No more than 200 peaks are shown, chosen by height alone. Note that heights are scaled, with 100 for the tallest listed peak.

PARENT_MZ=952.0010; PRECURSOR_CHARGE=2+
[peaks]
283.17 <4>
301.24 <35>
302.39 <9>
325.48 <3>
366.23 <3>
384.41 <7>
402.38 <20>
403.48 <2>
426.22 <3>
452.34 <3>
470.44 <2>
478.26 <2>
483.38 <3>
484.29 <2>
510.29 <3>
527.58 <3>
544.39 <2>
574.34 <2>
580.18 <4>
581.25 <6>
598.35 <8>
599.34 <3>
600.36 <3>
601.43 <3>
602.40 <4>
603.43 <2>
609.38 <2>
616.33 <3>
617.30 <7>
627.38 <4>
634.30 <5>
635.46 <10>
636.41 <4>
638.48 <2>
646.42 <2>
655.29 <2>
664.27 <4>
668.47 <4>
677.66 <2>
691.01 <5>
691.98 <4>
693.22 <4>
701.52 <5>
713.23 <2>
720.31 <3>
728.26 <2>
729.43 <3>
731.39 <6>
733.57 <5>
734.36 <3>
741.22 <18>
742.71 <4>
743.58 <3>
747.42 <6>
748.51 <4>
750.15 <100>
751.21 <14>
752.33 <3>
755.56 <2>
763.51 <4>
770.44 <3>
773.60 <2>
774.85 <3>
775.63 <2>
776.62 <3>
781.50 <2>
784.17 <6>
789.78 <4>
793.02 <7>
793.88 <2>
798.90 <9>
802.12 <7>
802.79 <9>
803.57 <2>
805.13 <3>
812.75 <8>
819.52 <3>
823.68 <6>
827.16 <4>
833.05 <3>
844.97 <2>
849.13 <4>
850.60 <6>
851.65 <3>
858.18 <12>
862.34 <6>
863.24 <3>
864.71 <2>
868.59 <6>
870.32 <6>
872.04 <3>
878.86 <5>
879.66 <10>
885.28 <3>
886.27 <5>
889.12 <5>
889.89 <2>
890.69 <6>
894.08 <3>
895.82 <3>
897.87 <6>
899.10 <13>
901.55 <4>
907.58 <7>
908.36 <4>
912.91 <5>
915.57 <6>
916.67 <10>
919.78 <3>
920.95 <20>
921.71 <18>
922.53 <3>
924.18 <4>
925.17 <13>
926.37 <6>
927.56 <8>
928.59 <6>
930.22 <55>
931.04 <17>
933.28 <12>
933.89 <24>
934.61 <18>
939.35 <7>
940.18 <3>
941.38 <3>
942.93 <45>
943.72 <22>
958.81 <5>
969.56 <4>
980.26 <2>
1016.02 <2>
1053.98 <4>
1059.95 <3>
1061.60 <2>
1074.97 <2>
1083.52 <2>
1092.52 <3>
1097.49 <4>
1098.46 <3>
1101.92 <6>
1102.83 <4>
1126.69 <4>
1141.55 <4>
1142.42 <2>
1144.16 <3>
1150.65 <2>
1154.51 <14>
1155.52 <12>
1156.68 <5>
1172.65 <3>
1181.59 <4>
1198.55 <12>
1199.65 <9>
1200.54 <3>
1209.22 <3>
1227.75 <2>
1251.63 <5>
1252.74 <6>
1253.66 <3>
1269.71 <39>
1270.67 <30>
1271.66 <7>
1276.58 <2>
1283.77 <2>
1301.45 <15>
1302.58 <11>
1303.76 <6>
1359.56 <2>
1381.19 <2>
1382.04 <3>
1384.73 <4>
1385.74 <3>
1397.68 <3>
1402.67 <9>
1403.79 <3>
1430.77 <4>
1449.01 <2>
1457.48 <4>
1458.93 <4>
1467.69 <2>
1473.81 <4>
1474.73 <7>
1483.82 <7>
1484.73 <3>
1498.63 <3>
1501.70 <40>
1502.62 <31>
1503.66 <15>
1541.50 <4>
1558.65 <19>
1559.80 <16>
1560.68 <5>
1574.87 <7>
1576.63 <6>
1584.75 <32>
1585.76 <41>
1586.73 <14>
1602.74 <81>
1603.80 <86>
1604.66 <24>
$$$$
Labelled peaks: [(301.24, "y3"), (402.38, "y4"), (602.40, "y6"), (1172.65, "y11"), (1269.71, "y12"), (635.46, "y12^2"), (750.15, "y14^2"), (858.18, "y16^2"), (634.30, "b6"), (1154.51, "b11"), (1301.45, "b12"), (1402.67, "b13"), (1501.70, "b14"), (1602.74, "b15"), (617.30, "b6-NH3"), (713.23, "b7-H2O"), (941.38, "b9-NH3"), (1584.75, "b15-H2O"), (1585.76, "b15-NH3"), (942.93, "p-H2O^2"), (403.48, "y4 iso1"), (1155.52, "b11 iso1"), (1270.67, "y12 iso1"), (1302.58, "b12 iso1"), (1403.79, "b13 iso1"), (1502.62, "b14 iso1"), (1586.73, "b15-NH3 iso1"), (1603.80, "b15 iso1")]
Putative IDs:
- TSTDTQPARPVFTVTPGK, firm
Mods: none
Calculated monoisotopic mass: 1901.9847 Da
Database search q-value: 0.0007
From protein: Laccase (M408DRAFT_327727, A0A0C3ASH0)

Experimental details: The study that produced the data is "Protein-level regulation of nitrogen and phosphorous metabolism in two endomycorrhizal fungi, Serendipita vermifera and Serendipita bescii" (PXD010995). The material is from Serendipita vermifera MAFF 305830. Recorded for this sample: method: 2D LC-MS/MS, LTQ Orbitrap. Digested with trypsin. Fragment tolerance: 0.5 m/z.